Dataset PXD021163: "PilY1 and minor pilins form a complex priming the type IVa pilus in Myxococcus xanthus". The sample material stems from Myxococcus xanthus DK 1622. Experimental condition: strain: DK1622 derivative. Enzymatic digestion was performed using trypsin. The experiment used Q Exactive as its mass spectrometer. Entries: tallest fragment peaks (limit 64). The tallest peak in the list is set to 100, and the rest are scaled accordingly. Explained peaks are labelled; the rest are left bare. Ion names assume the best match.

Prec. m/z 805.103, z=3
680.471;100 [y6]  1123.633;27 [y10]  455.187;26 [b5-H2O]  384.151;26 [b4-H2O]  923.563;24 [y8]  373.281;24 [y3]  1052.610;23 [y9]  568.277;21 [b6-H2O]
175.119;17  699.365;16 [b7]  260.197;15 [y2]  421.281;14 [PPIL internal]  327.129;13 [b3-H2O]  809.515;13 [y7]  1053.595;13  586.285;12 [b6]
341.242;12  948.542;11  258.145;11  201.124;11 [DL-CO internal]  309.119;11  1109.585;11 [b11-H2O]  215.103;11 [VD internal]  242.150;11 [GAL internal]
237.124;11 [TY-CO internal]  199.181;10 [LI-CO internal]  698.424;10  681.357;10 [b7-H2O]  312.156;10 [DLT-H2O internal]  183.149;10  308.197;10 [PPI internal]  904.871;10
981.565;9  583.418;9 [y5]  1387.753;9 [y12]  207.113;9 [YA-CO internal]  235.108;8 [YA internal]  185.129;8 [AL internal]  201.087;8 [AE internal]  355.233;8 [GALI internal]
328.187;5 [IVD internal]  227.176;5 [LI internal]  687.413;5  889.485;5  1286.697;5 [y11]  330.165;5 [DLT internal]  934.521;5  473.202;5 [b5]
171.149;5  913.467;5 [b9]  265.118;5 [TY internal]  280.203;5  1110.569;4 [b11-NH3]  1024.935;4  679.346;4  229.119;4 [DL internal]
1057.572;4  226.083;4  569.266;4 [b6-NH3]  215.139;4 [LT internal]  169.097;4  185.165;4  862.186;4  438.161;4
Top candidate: ESQGALIVDLTYAENEPPILLK
Match probability: 99%
Other contenders: none in contention
Elemental formula: C109H177N25O36; Theoretical neutral mass: 2412.2788 Da; Intensity explained: 76%; Backbone bonds with an ion: 14 of 21; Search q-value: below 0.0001; Protein match: Arginine--tRNA ligase (argS, Q1D785); Order not fixed by the main ion series: E1-A5, V8-D9, P18-I19, L21-K22